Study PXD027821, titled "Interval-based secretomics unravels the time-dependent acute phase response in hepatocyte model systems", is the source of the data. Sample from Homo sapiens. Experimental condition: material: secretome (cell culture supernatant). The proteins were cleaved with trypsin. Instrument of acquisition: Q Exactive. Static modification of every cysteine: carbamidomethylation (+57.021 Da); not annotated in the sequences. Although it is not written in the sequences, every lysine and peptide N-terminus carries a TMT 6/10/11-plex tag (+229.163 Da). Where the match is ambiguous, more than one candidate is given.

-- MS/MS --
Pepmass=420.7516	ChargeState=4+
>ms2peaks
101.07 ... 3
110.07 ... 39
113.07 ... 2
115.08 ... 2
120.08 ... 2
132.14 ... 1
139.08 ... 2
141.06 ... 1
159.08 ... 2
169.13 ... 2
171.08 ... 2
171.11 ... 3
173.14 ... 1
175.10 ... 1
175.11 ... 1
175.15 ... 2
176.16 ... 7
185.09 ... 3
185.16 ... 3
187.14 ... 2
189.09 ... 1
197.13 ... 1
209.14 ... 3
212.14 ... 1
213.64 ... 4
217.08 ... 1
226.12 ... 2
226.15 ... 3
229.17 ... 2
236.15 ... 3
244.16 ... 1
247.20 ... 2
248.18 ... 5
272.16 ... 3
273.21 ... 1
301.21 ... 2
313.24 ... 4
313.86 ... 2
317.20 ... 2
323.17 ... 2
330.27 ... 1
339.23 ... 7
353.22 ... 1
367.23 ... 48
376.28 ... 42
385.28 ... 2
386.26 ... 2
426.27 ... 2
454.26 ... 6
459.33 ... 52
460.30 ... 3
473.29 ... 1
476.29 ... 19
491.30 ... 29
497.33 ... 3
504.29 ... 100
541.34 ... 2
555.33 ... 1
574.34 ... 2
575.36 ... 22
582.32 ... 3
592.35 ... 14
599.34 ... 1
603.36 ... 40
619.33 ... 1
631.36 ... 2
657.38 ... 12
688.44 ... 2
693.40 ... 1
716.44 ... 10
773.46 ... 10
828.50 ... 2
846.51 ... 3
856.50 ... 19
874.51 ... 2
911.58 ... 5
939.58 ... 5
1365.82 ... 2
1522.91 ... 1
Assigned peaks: y1 (376.28), y2 (491.30), y3 (592.35), y4 (693.40), b1 (367.23), b2 (504.29), b3 (603.36), b4 (716.44), b5 (773.46), b6 (874.51), y2-H2O (473.29), y3-H2O (574.34), b6-H2O (856.50), a1 (339.23), a2 (476.29), a3 (575.36), a4 (688.44), a6 (846.51), GT internal (159.08), LG internal (171.11), TD-CO internal (189.09), TD internal (217.08), LGT internal (272.16), H immonium (110.07)
Ranked matches:
- HHVLGTITTDK (prob. 0.99)
Matched intensity: 69%
Order not shown by the fragments: none